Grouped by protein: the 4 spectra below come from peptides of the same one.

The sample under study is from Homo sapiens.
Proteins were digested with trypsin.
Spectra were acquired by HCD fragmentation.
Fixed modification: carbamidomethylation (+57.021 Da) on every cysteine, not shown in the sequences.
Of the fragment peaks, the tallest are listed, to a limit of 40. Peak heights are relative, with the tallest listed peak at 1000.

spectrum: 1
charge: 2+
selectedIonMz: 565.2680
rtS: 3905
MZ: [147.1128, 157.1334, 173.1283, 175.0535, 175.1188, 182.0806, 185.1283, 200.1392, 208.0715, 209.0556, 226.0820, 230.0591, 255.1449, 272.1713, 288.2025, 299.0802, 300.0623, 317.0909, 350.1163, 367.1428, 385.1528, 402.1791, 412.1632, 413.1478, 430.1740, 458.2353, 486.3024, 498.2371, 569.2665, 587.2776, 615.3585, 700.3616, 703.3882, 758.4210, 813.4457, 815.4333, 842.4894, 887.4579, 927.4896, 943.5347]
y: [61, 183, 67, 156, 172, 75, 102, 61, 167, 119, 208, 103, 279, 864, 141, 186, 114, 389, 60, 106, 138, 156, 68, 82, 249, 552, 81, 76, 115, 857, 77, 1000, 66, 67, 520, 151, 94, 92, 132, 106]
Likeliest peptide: [+42.0106]-CNLLEGEPR, 0.99
Explained peaks:
175.0535 → a1
175.1188 → y1
255.1449 → y2-NH3
272.1713 → y2
299.0802 → b2-H2O
300.0623 → b2-NH3
317.0909 → b2
402.1791 → a3
412.1632 → b3-H2O
413.1478 → b3-NH3
430.1740 → b3
458.2353 → y4
569.2665 → y5-H2O
587.2776 → y5
700.3616 → y6
813.4457 → y7
927.4896 → y8

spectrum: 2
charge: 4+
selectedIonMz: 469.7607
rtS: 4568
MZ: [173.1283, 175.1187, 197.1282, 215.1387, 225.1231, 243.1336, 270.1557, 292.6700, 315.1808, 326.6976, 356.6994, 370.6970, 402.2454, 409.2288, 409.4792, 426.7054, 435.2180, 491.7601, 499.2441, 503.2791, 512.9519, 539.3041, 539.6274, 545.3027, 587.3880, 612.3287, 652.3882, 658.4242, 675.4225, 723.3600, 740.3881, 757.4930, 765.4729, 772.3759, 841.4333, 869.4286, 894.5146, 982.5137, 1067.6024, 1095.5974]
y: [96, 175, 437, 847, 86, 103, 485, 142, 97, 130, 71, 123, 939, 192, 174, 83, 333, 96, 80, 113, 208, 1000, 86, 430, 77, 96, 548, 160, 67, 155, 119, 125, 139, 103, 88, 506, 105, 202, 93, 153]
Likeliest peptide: ELPMRNLQEILHGAVR, 0.95
Explained peaks:
175.1187 → y1
215.1387 → a2
225.1231 → b2-H2O
243.1336 → b2
270.1557 → y5++
326.6976 → y6++
402.2454 → y4
409.2288 → y14++++
409.4792 → y14++++ 13C
491.7601 → b8++
499.2441 → int PMRN
503.2791 → y9-NH3++
512.9519 → y13+++
539.3041 → y5
545.3027 → y14+++
612.3287 → int PMRNL
652.3882 → y6
723.3600 → b6-H2O
740.3881 → int PMRNLQ
765.4729 → y7
894.5146 → y8
982.5137 → b8

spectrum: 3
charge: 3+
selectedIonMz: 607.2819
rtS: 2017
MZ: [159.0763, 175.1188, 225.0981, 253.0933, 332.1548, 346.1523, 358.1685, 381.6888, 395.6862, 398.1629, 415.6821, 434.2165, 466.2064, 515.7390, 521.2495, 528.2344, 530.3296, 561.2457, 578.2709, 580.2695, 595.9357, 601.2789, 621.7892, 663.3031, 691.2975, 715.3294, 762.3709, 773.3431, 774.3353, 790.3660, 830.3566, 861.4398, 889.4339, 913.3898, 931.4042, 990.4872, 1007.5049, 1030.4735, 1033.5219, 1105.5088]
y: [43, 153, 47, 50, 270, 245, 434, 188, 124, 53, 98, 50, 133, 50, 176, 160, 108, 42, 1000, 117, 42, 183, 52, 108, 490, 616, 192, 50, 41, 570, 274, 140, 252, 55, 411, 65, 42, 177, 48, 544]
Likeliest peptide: CPRNYVVTDHGSCVR, 0.99
Explained peaks:
175.1188 → y1
225.0981 → int DH-CO
253.0933 → int DH
346.1523 → b5++
358.1685 → y6++
395.6862 → b6++
415.6821 → y7++
434.2165 → y3
466.2064 → y8++
515.7390 → y9++
521.2495 → y4
528.2344 → b4
561.2457 → y5-NH3
578.2709 → y5
601.2789 → p-H2O+++
621.7892 → b10++
663.3031 → a5
691.2975 → b5
715.3294 → y6
762.3709 → a6
773.3431 → b6-NH3
790.3660 → b6
830.3566 → y7
861.4398 → a7
889.4339 → b7
913.3898 → y8-H2O
931.4042 → y8
990.4872 → b8
1030.4735 → y9
1105.5088 → b9

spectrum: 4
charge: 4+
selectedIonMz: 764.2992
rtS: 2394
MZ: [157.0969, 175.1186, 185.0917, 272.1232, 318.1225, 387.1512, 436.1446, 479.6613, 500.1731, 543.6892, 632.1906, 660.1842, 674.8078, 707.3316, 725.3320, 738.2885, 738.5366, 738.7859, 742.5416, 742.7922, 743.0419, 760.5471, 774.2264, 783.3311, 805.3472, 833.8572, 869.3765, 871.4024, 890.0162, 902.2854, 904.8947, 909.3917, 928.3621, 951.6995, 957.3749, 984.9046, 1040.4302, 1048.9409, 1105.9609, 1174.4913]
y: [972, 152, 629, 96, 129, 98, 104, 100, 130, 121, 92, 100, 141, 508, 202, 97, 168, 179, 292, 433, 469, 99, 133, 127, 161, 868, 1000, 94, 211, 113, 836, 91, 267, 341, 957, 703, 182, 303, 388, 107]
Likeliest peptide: SPSDCCHNQCAAGCTGPRESDCLVCR, 0.99
Explained peaks:
157.0969 → a2
175.1186 → y1
185.0917 → b2
272.1232 → b3
318.1225 → y2-NH3
387.1512 → b4
479.6613 → b8++
543.6892 → b9++
674.8078 → y11++
707.3316 → y5
725.3320 → y12++
742.5416 → y25++++
742.7922 → y25++++ 13C
743.0419 → y25++++ 13C2
783.3311 → y20+++
805.3472 → y13++
833.8572 → y14++
869.3765 → y15++
890.0162 → y22+++
904.8947 → y16++
909.3917 → y7
928.3621 → y23+++
957.3749 → y24+++
984.9046 → y17++
1040.4302 → y18-NH3++
1048.9409 → y18++
1105.9609 → y19++
1174.4913 → y20++

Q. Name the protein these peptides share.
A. Epidermal growth factor receptor (EGFR, P00533).

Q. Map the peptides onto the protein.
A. ELPMRNLQEILHGAVR (134-149), SPSDCCHNQCAAGCTGPRESDCLVCR (227-252), CPRNYVVTDHGSCVR (295-309), CNLLEGEPR (539-547).

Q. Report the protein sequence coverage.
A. Out of 1210 residues, 66; that is 5%.